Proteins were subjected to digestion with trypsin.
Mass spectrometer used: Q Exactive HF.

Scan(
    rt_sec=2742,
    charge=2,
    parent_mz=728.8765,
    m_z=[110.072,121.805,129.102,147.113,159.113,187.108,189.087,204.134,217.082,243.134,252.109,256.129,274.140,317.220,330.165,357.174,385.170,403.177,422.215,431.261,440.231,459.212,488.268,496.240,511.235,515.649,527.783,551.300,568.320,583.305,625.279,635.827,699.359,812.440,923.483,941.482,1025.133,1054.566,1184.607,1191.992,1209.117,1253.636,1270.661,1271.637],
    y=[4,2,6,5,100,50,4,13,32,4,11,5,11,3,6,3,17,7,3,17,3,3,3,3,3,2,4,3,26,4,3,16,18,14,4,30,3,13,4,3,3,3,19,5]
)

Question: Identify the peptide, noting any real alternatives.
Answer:
1. SVSEIQ[Deamidated]LMHNLGK: 99%

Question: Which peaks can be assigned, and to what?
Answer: [(159.113, "a2"), (187.108, "b2"), (217.082, "internal SE"), (941.482, "y8"), (568.320, "y5"), (1270.661, "y11"), (699.359, "y6"), (385.170, "b4-H2O"), (431.261, "y4"), (635.827, "y11++"), (812.440, "y7"), (204.134, "y2"), (1054.566, "y9"), (274.140, "b3"), (252.109, "internal HN"), (403.177, "b4"), (330.165, "internal SEI"), (129.102, "y1-H2O"), (256.129, "b3-H2O"), (147.113, "y1"), (243.134, "internal EI"), (189.087, "internal SE-CO"), (527.783, "y9++"), (110.072, "Imm-H"), (583.305, "y10-H2O++"), (511.235, "internal Q[Deamidated]LMH"), (1253.636, "b11"), (317.220, "y3"), (551.300, "y5-NH3"), (422.215, "internal HNLG"), (459.212, "internal SEIQ[Deamidated]")]

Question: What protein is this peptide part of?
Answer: Parathyroid hormone (PTH, P01269), residues 32 to 44.

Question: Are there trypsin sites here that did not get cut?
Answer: Count: 0.

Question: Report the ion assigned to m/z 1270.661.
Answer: mz=1270.661; ion=y11; description=the last 11 residues (SEIQLMHNLGK), charge 1+

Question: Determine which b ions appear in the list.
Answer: b2, b3, b4 and b11.